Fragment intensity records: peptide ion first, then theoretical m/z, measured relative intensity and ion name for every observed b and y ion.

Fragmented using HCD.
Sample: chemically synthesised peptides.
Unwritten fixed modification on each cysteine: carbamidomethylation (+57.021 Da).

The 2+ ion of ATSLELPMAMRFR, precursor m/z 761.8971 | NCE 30
Peak: 173.092, Intensity: 6 b2
Peak: 175.119, Intensity: 36 y1
Peak: 373.208, Intensity: 7 b4
Peak: 454.733, Intensity: 34 y7²⁺
Peak: 502.251, Intensity: 24 b5
Peak: 511.275, Intensity: 76 y8²⁺
Peak: 575.797, Intensity: 10 y9²⁺
Peak: 615.335, Intensity: 8 b6
Peak: 632.339, Intensity: 7 y10²⁺
Peak: 675.855, Intensity: 22 y11²⁺
Peak: 726.379, Intensity: 11 y12²⁺
Peak: 908.459, Intensity: 100 y7
Peak: 1021.543, Intensity: 9 y8
Peak: 1150.586, Intensity: 13 y9
Peak: 1348.675, Intensity: 9 b12

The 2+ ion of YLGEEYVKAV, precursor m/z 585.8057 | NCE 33
Peak: 118.086, Intensity: 10 y1
Peak: 189.123, Intensity: 14 y2
Peak: 277.155, Intensity: 56 b2
Peak: 317.218, Intensity: 98 y3
Peak: 334.176, Intensity: 15 b3
Peak: 416.287, Intensity: 26 y4
Peak: 463.219, Intensity: 4 b4
Peak: 579.350, Intensity: 15 y5
Peak: 592.261, Intensity: 9 b5
Peak: 708.393, Intensity: 18 y6
Peak: 755.325, Intensity: 5 b6
Peak: 837.435, Intensity: 6 y7
Peak: 854.393, Intensity: 3 b7
Peak: 894.457, Intensity: 100 y8
Peak: 1007.541, Intensity: 20 y9
Peak: 1053.525, Intensity: 4 b9

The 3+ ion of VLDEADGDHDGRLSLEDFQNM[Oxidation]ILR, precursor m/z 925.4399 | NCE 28
Peak: 175.119, Intensity: 50 y1
Peak: 213.160, Intensity: 96 b2
Peak: 328.187, Intensity: 92 b3
Peak: 457.229, Intensity: 17 b4
Peak: 528.266, Intensity: 22 b5
Peak: 640.779, Intensity: 18 b12²⁺
Peak: 662.365, Intensity: 23 y5
Peak: 697.321, Intensity: 19 b13²⁺
Peak: 740.837, Intensity: 21 b14²⁺
Peak: 790.424, Intensity: 25 y6
Peak: 854.446, Intensity: 72 y14²⁺
Peak: 919.414, Intensity: 49 b17²⁺
Peak: 937.492, Intensity: 63 y7
Peak: 980.489, Intensity: 64 y16²⁺
Peak: 1052.519, Intensity: 28 y8
Peak: 1066.513, Intensity: 100 y18²⁺
Peak: 1124.027, Intensity: 53 y19²⁺
Peak: 1159.545, Intensity: 55 y20²⁺
Peak: 1181.562, Intensity: 19 y9
Peak: 1224.066, Intensity: 21 y21²⁺
Peak: 1281.580, Intensity: 62 y22²⁺

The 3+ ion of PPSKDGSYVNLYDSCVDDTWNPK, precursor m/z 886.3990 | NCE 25
Peak: 147.113, Intensity: 3 y1
Peak: 244.166, Intensity: 58 y2
Peak: 282.145, Intensity: 3 b3
Peak: 358.208, Intensity: 26 y3
Peak: 410.240, Intensity: 5 b4
Peak: 416.695, Intensity: 2 b8²⁺
Peak: 466.230, Intensity: 3 b9²⁺
Peak: 523.251, Intensity: 24 b10²⁺
Peak: 525.267, Intensity: 6 b5
Peak: 544.288, Intensity: 11 y4
Peak: 567.748, Intensity: 9 y9²⁺
Peak: 579.793, Intensity: 52 b11²⁺
Peak: 582.288, Intensity: 3 b6
Peak: 611.264, Intensity: 8 y10²⁺
Peak: 645.336, Intensity: 16 y5
Peak: 661.325, Intensity: 30 b12²⁺
Peak: 668.777, Intensity: 2 y11²⁺
Peak: 669.320, Intensity: 2 b7
Peak: 718.838, Intensity: 86 b13²⁺
Peak: 750.309, Intensity: 17 y12²⁺
Peak: 760.362, Intensity: 19 y6
Peak: 762.354, Intensity: 22 b14²⁺
Peak: 806.851, Intensity: 7 y13²⁺
Peak: 832.384, Intensity: 9 b8
Peak: 842.370, Intensity: 25 b15²⁺
Peak: 863.872, Intensity: 5 y14²⁺
Peak: 875.389, Intensity: 100 y7
Peak: 891.904, Intensity: 18 b16²⁺
Peak: 913.407, Intensity: 2 y15²⁺
Peak: 931.452, Intensity: 25 b9
Peak: 949.417, Intensity: 14 b17²⁺
Peak: 974.458, Intensity: 60 y8
Peak: 1006.931, Intensity: 13 b18²⁺
Peak: 1045.495, Intensity: 19 b10
Peak: 1057.455, Intensity: 4 b19²⁺
Peak: 1066.965, Intensity: 3 y18²⁺
Peak: 1134.488, Intensity: 33 y9
Peak: 1150.494, Intensity: 4 b20²⁺
Peak: 1158.579, Intensity: 21 b11
Peak: 1207.516, Intensity: 30 b21²⁺
Peak: 1221.521, Intensity: 51 y10
Peak: 1280.568, Intensity: 2 y22²⁺
Peak: 1321.642, Intensity: 10 b12
Peak: 1336.547, Intensity: 77 y11
Peak: 1436.669, Intensity: 9 b13
Peak: 1499.611, Intensity: 43 y12
Peak: 1523.701, Intensity: 3 b14
Peak: 1612.695, Intensity: 4 y13
Peak: 1726.738, Intensity: 3 y14

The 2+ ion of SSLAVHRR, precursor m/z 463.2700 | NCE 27
Peak: 175.071, Intensity: 7 b2
Peak: 175.119, Intensity: 100 y1
Peak: 288.155, Intensity: 21 b3
Peak: 319.696, Intensity: 8 y5²⁺
Peak: 359.193, Intensity: 20 b4
Peak: 376.238, Intensity: 7 y6²⁺
Peak: 419.754, Intensity: 10 y7²⁺
Peak: 468.279, Intensity: 29 y3
Peak: 567.347, Intensity: 13 y4
Peak: 638.385, Intensity: 7 y5
Peak: 751.421, Intensity: 51 b7

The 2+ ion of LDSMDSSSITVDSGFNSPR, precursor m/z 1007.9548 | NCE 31
Peak: 175.119, Intensity: 3 y1
Peak: 229.118, Intensity: 19 b2
Peak: 272.172, Intensity: 14 y2
Peak: 316.150, Intensity: 30 b3
Peak: 359.204, Intensity: 10 y3
Peak: 447.191, Intensity: 3 b4
Peak: 473.247, Intensity: 8 y4
Peak: 562.218, Intensity: 9 b5
Peak: 620.315, Intensity: 5 y5
Peak: 649.250, Intensity: 5 b6
Peak: 677.337, Intensity: 13 y6
Peak: 736.282, Intensity: 2 b7
Peak: 764.369, Intensity: 61 y7
Peak: 823.314, Intensity: 2 b8
Peak: 879.396, Intensity: 58 y8
Peak: 936.398, Intensity: 1 b9
Peak: 978.464, Intensity: 34 y9
Peak: 1037.446, Intensity: 1 b10
Peak: 1079.512, Intensity: 100 y10
Peak: 1192.596, Intensity: 30 y11
Peak: 1279.628, Intensity: 34 y12
Peak: 1366.660, Intensity: 25 y13
Peak: 1453.692, Intensity: 21 y14
Peak: 1568.719, Intensity: 16 y15
Peak: 1699.759, Intensity: 1 y16
Peak: 1786.791, Intensity: 1 y17